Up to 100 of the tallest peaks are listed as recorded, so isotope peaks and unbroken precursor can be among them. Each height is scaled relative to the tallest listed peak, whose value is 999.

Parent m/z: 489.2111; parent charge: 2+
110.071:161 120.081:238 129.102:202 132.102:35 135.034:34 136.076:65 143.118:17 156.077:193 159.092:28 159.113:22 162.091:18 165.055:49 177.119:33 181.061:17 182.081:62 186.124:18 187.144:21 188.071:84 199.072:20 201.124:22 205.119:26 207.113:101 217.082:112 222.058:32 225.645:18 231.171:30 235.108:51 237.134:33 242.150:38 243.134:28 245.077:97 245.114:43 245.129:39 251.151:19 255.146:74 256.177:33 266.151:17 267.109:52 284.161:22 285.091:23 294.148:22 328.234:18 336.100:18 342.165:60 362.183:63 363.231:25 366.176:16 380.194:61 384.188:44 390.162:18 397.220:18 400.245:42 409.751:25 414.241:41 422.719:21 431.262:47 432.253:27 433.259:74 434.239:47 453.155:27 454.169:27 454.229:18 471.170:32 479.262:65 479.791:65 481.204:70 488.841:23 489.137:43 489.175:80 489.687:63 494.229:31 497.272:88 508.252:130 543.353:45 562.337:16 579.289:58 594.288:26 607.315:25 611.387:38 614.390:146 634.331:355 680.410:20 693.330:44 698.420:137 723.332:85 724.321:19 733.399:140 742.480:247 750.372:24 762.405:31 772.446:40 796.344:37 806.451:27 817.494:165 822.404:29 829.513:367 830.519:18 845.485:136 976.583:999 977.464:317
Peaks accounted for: immonium H = 110.071, immonium Y = 136.076, y1 = 182.081, b2 = 267.109, y2 = 285.091, b3-H2O = 362.183, b3 = 380.194, b7-NH3^2 = 390.162, b4 = 508.252, b5 = 579.289, b6 = 693.330, b7 = 796.344
Putative peptide: HELQANCY, 90%
Mods: none; Calculated mass: 976.4073 Da; Share of listed intensity explained: 11%; Protein match: Cofilin-1 (CFL1, P23528); Position in protein: 133-140; Species: Homo sapiens; Precursor neutral mass: 976.408 Da; Residues the ladder does not order: H1-E2
Likely interfering peptide: DEVHIEVH, charge 2, m/z 489.24; its peaks: y1 = 156.077, b2 = 245.077, y2 = 255.146, y3 = 384.188, b4 = 481.204, y4 = 497.272, b5 = 594.288, y5 = 634.331, b6 = 723.332, y6 = 733.399, b7 = 822.404

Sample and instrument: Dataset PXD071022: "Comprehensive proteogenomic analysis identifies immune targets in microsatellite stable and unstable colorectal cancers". The specimen is from Homo sapiens. Sample details: material: primary tumor tissue (large intestine); clinical group: colorectal adenocarcinoma; extract: HLA class I peptides (W6/32 immunoprecipitation). These peptides were analyzed without prior protease digestion. The measurements were made on Orbitrap Ascend.